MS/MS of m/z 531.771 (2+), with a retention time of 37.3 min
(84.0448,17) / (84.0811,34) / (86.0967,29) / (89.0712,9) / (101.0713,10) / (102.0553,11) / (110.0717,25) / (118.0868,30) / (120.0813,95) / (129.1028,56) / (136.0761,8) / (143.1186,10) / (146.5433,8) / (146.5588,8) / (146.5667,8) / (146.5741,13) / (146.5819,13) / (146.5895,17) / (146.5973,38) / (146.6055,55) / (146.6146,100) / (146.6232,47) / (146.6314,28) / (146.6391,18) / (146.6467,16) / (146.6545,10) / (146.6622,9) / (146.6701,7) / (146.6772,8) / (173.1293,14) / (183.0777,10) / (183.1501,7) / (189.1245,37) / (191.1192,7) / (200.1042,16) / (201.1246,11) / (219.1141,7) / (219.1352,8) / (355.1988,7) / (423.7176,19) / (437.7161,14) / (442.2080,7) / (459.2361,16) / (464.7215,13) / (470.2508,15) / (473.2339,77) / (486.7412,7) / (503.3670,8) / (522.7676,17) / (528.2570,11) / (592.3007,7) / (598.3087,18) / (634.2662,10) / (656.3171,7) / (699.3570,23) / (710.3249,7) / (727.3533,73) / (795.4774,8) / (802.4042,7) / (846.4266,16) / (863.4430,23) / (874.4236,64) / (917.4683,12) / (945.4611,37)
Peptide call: AQNRQEFAV (very high)
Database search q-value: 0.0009 | Taxon: Homo sapiens | Precursor neutral mass: 1061.527 Da | Residues the ladder does not order: A1-Q2, N3-R4
Ions assigned:
(84.0448,17) imm. E-H2O / (84.0811,34) ? / (86.0967,29) ? / (89.0712,9) ? / (101.0713,10) imm. Q / (102.0553,11) imm. E / (110.0717,25) ? / (118.0868,30) y1 / (120.0813,95) imm. F / (129.1028,56) ? / (136.0761,8) ? / (143.1186,10) ? / (146.5433,8) ? / (146.5588,8) ? / (146.5667,8) ? / (146.5741,13) ? / (146.5819,13) ? / (146.5895,17) ? / (146.5973,38) ? / (146.6055,55) ? / (146.6146,100) ? / (146.6232,47) ? / (146.6314,28) ? / (146.6391,18) ? / (146.6467,16) ? / (146.6545,10) ? / (146.6622,9) ? / (146.6701,7) ? / (146.6772,8) ? / (173.1293,14) ? / (183.0777,10) b2-NH3 / (183.1501,7) ? / (189.1245,37) y2 / (191.1192,7) int(FA-CO) / (200.1042,16) b2 / (201.1246,11) ? / (219.1141,7) int(FA) / (219.1352,8) ? / (355.1988,7) ? / (423.7176,19) ? / (437.7161,14) b7^2 / (442.2080,7) ? / (459.2361,16) ? / (464.7215,13) b8-NH3^2 / (470.2508,15) b4 / (473.2339,77) b8^2 / (486.7412,7) ? / (503.3670,8) ? / (522.7676,17) precursor-H2O^2 / (528.2570,11) int(NRQE) / (592.3007,7) ? / (598.3087,18) b5 / (634.2662,10) ? / (656.3171,7) ? / (699.3570,23) a6 / (710.3249,7) b6-NH3 / (727.3533,73) b6 / (795.4774,8) ? / (802.4042,7) ? / (846.4266,16) a7 / (863.4430,23) y7 / (874.4236,64) b7 / (917.4683,12) a8 / (945.4611,37) b8

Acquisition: The sample was taken from Homo sapiens. The peptides were not produced by a protease digestion step. These are HCD spectra acquired on Orbitrap Fusion.